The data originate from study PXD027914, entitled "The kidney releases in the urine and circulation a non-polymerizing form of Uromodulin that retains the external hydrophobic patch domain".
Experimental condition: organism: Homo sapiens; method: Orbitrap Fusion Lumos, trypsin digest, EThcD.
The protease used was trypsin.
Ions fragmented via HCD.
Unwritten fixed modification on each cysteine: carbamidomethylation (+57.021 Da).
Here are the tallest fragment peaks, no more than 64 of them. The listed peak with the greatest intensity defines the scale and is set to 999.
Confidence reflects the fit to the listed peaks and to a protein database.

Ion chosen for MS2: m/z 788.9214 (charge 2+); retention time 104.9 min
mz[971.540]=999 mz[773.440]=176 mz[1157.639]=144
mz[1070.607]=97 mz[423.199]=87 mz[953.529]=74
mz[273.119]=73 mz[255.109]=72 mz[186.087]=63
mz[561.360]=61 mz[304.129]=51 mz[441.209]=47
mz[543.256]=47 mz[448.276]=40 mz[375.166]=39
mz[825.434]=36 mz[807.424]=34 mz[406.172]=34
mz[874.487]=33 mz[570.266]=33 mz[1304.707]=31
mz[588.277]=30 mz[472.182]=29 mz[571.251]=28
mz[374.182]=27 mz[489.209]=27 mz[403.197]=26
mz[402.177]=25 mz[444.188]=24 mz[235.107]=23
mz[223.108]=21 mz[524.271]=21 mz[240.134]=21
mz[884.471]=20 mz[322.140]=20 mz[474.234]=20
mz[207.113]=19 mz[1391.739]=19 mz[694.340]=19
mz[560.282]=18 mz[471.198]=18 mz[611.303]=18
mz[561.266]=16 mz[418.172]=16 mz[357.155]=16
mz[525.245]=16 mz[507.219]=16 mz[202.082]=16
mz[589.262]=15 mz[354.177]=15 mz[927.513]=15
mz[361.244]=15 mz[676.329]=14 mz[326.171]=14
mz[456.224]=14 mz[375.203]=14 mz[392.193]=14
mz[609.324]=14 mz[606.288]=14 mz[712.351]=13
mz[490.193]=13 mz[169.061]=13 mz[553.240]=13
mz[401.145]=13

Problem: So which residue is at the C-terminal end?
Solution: K (lysine).

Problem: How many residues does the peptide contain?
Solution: 15 residues.

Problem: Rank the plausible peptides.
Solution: ANSFSVPTPDLSTLK (probable, 90%)

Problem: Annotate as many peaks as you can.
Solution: b2-NH3 at 169.061, b2 at 186.087, int(NS) at 202.082, int(SF-CO) at 207.113, int(SF) at 235.107, b3-H2O at 255.109, b3 at 273.119, int(SFS-H2O) at 304.129, int(SFS) at 322.140, int(PDL) at 326.171, y3 at 361.244, b4-H2O at 402.177, y4 at 448.276, b5-H2O at 489.209, b5-NH3 at 490.193, b5 at 507.219, int(PTPDL) at 524.271, y5 at 561.360, b6-H2O at 588.277, b6-NH3 at 589.262, b6 at 606.288, int(PTPDLS) at 611.303, y7 at 773.440, y8 at 874.487, y9-H2O at 953.529, y9 at 971.540, y10 at 1070.607, y11 at 1157.639, y12 at 1304.707, y13 at 1391.739